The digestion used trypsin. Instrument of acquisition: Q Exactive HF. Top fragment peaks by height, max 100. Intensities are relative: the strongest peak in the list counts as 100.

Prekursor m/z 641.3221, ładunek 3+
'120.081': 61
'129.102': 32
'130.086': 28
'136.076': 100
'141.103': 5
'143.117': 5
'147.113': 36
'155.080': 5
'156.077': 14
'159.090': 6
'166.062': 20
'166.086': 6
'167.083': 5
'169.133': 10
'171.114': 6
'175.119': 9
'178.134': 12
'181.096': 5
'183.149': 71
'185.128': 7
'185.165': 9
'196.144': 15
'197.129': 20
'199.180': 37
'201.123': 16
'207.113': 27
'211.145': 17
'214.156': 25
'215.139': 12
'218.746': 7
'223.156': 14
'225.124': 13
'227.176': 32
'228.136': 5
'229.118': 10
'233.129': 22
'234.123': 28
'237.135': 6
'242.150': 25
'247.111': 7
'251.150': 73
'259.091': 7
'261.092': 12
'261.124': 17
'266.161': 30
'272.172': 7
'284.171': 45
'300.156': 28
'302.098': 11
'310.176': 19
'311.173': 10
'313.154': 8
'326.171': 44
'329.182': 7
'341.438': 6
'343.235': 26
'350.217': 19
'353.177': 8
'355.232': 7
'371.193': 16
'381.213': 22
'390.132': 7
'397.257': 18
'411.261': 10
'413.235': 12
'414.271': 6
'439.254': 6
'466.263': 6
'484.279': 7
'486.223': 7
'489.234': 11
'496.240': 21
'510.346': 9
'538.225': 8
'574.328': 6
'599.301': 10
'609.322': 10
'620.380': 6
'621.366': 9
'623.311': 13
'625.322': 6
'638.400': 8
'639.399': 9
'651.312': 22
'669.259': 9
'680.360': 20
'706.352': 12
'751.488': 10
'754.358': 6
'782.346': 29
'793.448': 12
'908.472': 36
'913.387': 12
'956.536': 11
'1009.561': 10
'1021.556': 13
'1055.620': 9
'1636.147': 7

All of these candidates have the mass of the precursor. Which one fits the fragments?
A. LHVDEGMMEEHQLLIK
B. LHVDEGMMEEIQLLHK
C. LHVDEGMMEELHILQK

Answer: B, LHVDEGMMEEIQLLHK. Matched b and y ions per candidate: 9 for A, 13 for B and 10 for C.

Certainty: 0.99
Peak assignments: 129.102 (y1-H2O), 130.086 (y1-NH3), 147.113 (y1), 223.156 (a2), 233.129 (b4++), 251.150 (b2), 266.161 (y2-H2O), 284.171 (y2), 302.098 (internal-DEG), 350.217 (b3), 355.232 (internal-IQL), 371.193 (internal-EIQ), 390.132 (internal-MEE), 397.257 (y3), 484.279 (internal-EIQL), 510.346 (y4), 621.366 (y5-NH3), 623.311 (a6), 638.400 (y5), 651.312 (b6), 751.488 (y6), 754.358 (b13-H2O++), 782.346 (b7), 913.387 (b8), 1009.561 (y8)
Probable second peptide in the scan: YPIDIAIDAYK, 2+, precursor 641.34. Ions: 261.124 (b2), 310.176 (y2), 381.213 (y3), 489.234 (b4), 496.240 (y4), 609.322 (y5), 680.360 (y6), 793.448 (y7), 908.472 (y8), 1021.556 (y9)